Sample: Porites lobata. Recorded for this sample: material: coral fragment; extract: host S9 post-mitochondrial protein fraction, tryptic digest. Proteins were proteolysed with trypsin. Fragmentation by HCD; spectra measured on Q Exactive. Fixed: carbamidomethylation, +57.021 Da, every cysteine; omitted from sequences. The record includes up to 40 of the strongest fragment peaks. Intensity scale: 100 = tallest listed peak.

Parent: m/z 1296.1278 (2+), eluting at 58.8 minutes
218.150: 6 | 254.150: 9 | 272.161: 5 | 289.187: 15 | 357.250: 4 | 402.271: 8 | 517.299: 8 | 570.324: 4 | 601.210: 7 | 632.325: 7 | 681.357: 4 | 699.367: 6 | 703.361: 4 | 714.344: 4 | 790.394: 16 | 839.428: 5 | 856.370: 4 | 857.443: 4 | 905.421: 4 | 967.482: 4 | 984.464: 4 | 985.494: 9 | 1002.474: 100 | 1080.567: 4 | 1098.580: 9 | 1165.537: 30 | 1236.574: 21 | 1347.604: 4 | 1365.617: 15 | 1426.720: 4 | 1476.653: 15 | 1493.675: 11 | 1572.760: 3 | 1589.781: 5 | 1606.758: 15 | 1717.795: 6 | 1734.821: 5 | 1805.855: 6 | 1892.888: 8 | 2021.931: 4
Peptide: VTALGQESAQLQEAYPDSADDIAAK
Match probability: 99%
Not ruled out: none
Elemental formula: C110H175N29O43; Theoretical neutral mass: 2590.2399 Da; Backbone bonds with an ion: 19 of 24; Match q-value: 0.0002; Protein match: Spectrin alpha chain (PLOB_00023024, A0ABN8NM60); Protein positions: 314-338; Precursor neutral mass: 2590.241 Da; Order not shown by the fragments: V1-A3, L4-Q6, A24-K25
Interpreted peaks:
mz,ion
218.150,y2
254.150,b3-H2O
272.161,b3
289.187,y3
402.271,y4
517.299,y5
570.324,b6
601.210,internal PDSADD
632.325,y6
681.357,b7-H2O
699.367,b7
703.361,y7
790.394,y8
839.428,b9-H2O
857.443,b9
905.421,y9
967.482,b10-H2O
984.464,y10-H2O
985.494,b10
1002.474,y10
1080.567,b11-H2O
1098.580,b11
1165.537,y11
1236.574,y12
1347.604,y13-H2O
1365.617,y13
1426.720,b14
1476.653,y14-NH3
1493.675,y14
1572.760,b15-NH3
1589.781,b15
1606.758,y15
1717.795,y16-NH3
1734.821,y16
1805.855,y17
1892.888,y18
2021.931,y19